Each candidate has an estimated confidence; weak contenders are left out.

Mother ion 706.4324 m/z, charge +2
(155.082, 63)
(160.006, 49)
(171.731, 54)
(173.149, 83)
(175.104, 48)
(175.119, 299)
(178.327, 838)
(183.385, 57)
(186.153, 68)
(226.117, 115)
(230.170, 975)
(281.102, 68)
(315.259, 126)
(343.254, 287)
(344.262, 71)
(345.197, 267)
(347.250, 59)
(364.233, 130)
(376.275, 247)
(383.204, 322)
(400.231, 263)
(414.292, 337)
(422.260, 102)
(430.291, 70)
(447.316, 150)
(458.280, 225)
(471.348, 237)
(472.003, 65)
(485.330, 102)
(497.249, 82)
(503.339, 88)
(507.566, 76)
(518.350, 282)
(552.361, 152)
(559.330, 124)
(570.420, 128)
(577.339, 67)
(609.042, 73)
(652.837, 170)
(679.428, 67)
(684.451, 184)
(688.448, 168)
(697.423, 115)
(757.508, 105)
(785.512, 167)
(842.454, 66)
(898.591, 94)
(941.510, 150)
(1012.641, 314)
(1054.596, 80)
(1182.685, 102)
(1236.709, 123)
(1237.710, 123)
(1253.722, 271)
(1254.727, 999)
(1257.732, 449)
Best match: K[+229.1629]LVNTINPGAR
Posterior probability: 90%
Formula: C59[13C]4H111N18[15N]O17
Mass error: -0.5 ppm
Matched intensity: 35%
Backbone bonds with an ion: 8 of 10
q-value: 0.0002
Organism: Homo sapiens
Measured neutral mass: 1410.850 Da
Fragment annotation: 175.119: y1, 226.117: PGA internal, 230.170: tag ion, 383.204: y4-NH3, 400.231: y4, 471.348: b2, 497.249: y5-NH3, 570.420: b3, 684.451: b4, 697.423: precursor-H2O++, 757.508: a5, 785.512: b5, 842.454: y8, 898.591: b6, 941.510: y9, 1012.641: b7, 1054.596: y10

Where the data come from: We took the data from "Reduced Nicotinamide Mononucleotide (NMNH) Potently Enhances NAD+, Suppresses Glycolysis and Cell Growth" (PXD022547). The sample comes from Homo sapiens. Conditions of this sample: material: cultured cells. Enzymatic digestion was performed using trypsin. Note that the data were acquired on Orbitrap Fusion Lumos with HCD fragmentation.